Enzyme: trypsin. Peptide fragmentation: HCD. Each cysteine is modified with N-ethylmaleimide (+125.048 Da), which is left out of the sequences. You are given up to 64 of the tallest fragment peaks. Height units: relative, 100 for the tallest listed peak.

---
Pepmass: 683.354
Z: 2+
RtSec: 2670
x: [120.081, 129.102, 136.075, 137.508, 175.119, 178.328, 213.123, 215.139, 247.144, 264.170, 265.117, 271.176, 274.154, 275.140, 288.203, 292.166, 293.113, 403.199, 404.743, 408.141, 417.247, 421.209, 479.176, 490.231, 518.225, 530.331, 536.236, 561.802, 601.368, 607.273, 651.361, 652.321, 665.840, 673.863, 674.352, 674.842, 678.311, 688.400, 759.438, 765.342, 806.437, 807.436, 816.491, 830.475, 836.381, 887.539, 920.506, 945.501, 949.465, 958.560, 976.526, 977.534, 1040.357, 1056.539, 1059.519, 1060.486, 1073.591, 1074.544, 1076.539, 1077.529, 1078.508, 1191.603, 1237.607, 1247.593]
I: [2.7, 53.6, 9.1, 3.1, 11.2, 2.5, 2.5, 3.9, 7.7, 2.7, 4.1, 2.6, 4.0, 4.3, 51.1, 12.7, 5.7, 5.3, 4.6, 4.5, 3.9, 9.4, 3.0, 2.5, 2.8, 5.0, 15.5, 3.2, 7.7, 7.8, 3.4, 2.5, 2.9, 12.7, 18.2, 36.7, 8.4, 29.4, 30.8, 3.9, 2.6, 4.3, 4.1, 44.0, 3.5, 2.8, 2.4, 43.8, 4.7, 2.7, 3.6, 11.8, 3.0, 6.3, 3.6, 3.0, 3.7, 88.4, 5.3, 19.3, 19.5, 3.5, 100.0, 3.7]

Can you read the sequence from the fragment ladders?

Precursor m/z = 683.354, charge = 2+, neutral mass = 1364.693 Da.

y series, C-terminal residue first, counted from water plus a proton (19.018):
y1 175.119: +156.101 = R
y2 288.203: +113.084 = L/I
y3 417.247: +129.044 = E
y4 530.331: +113.084 = L/I
y5 601.368: +71.037 = A
y6 688.400: +87.032 = S
y7 759.438: +71.038 = A
y8 830.475: +71.037 = A
y9 945.501: +115.026 = D
y10 1074.544: +129.043 = E
y11 1237.607: +163.063 = Y
From the last y ion to the whole peptide (MH+): 128.09 = K

For the b series, read from the N-terminus and start from a proton (1.007):
b2 292.166: +291.159 = perhaps K + Y (order unknown)
b3 421.209: +129.043 = E
b4 536.236: +115.027 = D
b5 607.273: +71.037 = A
b6 678.311: +71.038 = A
b7 765.342: +87.031 = S
b8 836.381: +71.039 = A
b9 949.465: +113.084 = L/I
b10 1078.508: +129.043 = E
The last b ion falls 269.18 short of MH+ minus water, which corresponds to perhaps L/I + R (order unknown)

Result: KYEDAASALEIR, 1364.694 Da (calculated). The mass differences alone cannot distinguish L from I.

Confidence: high
Annotation: 136.075 [imm(Y)] | 175.119 [y1] | 264.170 [a2] | 265.117 [internal-YE-CO] | 271.176 [y2-NH3] | 274.154 [b2-H2O] | 275.140 [b2-NH3] | 288.203 [y2] | 292.166 [b2] | 293.113 [internal-YE] | 403.199 [b3-H2O] | 408.141 [internal-YED] | 417.247 [y3] | 421.209 [b3] | 479.176 [internal-YEDA] | 518.225 [b4-H2O] | 530.331 [y4] | 536.236 [b4] | 601.368 [y5] | 607.273 [b5] | 674.352 [precursor-H2O++] | 674.842 [precursor-NH3++] | 678.311 [b6] | 688.400 [y6] | 759.438 [y7] | 765.342 [b7] | 830.475 [y8] | 836.381 [b8] | 945.501 [y9] | 949.465 [b9] | 1056.539 [y10-H2O] | 1074.544 [y10] | 1078.508 [b10] | 1237.607 [y11]